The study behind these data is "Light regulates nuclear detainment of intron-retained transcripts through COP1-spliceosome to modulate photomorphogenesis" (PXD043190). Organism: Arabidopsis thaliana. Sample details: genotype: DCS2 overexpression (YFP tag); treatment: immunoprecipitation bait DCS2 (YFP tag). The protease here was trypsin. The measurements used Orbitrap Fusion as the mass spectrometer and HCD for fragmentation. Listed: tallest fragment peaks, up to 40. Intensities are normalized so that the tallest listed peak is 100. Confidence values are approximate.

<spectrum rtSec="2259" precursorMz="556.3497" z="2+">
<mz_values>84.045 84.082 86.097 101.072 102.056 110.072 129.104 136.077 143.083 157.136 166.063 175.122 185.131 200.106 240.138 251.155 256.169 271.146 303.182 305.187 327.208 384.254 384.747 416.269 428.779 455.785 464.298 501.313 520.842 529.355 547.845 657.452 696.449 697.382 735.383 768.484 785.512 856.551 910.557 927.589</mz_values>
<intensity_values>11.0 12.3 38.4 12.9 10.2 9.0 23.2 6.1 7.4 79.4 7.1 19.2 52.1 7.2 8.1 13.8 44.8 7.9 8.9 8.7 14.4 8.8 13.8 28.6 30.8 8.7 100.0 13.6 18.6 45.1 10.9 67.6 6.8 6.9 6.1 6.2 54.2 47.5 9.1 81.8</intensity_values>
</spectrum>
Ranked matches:
- AIAAQKILQR, probability 99%
Modified residues: none | Explained intensity: 87% | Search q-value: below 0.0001 | Protein's organism: Arabidopsis thaliana | Precursor neutral mass: 1110.685 Da | Residues the ladder does not order: none
Peak labels: imm(Q-17) 84.045, imm(K-17) 84.082, imm(L/I) 86.097, imm(Q) 101.072, AA internal 143.083, a2 157.136, y1 175.122, b2 185.131, AQ internal 200.106, b3 256.169, AAQ internal 271.146, y2 303.182, b4 327.208, y6-17^2+ 384.747, y3 416.269, y7^2+ 428.779, y8-17^2+ 455.785, y8^2+ 464.298, y9^2+ 520.842, y4 529.355, prec-17^2+ 547.845, y5 657.452, b7 696.449, y6-17 768.484, y6 785.512, y7 856.551, y8-17 910.557, y8 927.589